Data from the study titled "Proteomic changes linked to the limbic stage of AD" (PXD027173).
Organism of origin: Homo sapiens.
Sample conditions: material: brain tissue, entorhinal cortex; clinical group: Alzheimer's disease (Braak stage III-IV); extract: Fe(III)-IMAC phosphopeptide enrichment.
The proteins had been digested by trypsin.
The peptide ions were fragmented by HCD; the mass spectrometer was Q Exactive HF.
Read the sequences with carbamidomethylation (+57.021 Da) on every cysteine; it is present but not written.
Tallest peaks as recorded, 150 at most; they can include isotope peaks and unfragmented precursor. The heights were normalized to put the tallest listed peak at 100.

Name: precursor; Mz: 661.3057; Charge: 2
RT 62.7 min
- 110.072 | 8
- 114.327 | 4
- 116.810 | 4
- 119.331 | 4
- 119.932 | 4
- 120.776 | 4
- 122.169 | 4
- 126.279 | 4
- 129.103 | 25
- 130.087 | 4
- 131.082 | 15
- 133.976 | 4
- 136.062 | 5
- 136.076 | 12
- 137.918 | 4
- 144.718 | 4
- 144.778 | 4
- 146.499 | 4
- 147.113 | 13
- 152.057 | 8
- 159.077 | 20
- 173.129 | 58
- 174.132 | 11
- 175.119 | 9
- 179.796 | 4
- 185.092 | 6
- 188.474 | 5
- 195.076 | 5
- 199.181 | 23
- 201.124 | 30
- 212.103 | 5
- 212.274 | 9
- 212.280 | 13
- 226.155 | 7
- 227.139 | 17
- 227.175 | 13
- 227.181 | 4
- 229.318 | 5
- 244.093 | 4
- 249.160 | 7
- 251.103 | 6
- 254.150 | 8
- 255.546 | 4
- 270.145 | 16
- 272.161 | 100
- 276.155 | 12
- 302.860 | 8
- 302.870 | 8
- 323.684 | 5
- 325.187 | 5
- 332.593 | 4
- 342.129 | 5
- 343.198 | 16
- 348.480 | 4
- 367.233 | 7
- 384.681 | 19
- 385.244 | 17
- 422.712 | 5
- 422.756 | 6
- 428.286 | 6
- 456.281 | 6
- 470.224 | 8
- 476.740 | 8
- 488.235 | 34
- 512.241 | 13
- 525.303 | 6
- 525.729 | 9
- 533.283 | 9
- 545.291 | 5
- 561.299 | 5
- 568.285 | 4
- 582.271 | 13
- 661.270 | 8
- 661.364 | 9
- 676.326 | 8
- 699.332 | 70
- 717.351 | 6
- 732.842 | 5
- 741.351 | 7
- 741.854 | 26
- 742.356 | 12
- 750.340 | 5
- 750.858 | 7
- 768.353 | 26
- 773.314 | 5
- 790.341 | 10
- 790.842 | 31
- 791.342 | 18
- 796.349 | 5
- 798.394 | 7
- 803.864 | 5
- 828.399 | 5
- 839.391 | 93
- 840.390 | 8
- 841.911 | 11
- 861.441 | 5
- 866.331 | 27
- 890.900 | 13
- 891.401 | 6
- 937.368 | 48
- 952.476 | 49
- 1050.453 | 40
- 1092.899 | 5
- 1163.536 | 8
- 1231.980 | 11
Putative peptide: SAILAS[+79.9663]PNPDEK (0.99)
Mods: phosphorylation on S6 | Formula: C53H89N14O23P | Calculated mass: 1320.5963 Da | Mass error: +0.4 ppm | Explained intensity: 55% | From protein: Syntaxin-1A (STX1A, Q16623) | Neutral mass: 1320.597 Da | Cleavage: one end was not made by the enzyme
Assignments: 147.113: y(1) +K, 276.155: y(2) +E, 488.235: y(4) +PD, 699.332: y(6) +PN, 866.331: y(7) +S[+79.9663], 937.368: y(8) +A, 1050.453: y(9) +L, 525.729: y(9)++, 1163.536: y(10) +I, 582.271: y(10)++, 159.077: b(2) +SA, 272.161: b(3) +I, 385.244: b(4) +L, 456.281: b(5) +A, 129.103: y(1)-H2O, 130.087: y(1)-NH3, 470.224: y(4)-H2O, 768.353: y(7)-H3PO4, 384.681: y(7)-H3PO4++, 839.391: y(8)-H3PO4, 952.476: y(9)-H3PO4, 476.740: y(9)-H3PO4++, 533.283: y(10)-H3PO4++, 254.150: b(3)-H2O, 367.233: b(4)-H2O, 525.303: b(6)-H3PO4, 131.082: a(2), 428.286: a(5), 199.181: int IL-CO, 212.103: int PN, 227.175: int IL, 342.129: int PDE, 840.390: y(8)-H3PO4 isotope